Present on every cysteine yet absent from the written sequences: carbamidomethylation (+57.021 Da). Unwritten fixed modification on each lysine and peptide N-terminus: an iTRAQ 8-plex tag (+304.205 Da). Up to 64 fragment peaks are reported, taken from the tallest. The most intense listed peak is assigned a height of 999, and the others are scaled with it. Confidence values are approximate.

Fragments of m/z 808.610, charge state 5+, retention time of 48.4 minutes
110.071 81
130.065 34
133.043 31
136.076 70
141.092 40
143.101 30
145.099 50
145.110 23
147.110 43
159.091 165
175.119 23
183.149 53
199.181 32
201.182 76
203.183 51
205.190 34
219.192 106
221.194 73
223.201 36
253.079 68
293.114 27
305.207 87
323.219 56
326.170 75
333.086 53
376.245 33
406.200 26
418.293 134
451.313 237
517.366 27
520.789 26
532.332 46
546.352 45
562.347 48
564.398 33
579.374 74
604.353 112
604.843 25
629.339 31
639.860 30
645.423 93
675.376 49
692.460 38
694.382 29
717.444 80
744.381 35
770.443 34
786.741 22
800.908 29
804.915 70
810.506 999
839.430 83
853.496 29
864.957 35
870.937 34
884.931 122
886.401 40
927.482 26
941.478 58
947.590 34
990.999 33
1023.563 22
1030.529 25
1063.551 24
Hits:
1) AIDIPAQGHAASGDCIVSGWGALTEGGSSPSALQK, carrying a sodium ion in place of a proton (+21.982 Da) at an undetermined site: 0.40
Observed mass: 4038.014 Da
Marked peaks:
y1 451.313
y2 579.374
y3 692.460
y6 947.590
y12²⁺ 744.381
y15²⁺ 864.957
b1 376.245
b3 604.353
b4 717.444
b10²⁺ 639.860
b11²⁺ 675.376
b14²⁺ 804.915
b15²⁺ 884.931
b16²⁺ 941.478
b17²⁺ 990.999
y2-NH3 562.347
int(DIP) 326.170
int(GDC) 333.086
imm. H 110.071
imm. C(cam) 133.043
imm. W 159.091

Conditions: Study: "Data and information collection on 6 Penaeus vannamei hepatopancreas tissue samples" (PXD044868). The sample was obtained from Penaeus vannamei. Sample conditions: material: hepatopancreas; treatment: white spot syndrome virus infection; time: 12 h post infection. Peptides were generated by digestion with trypsin. For these measurements the instrument was Q Exactive HF.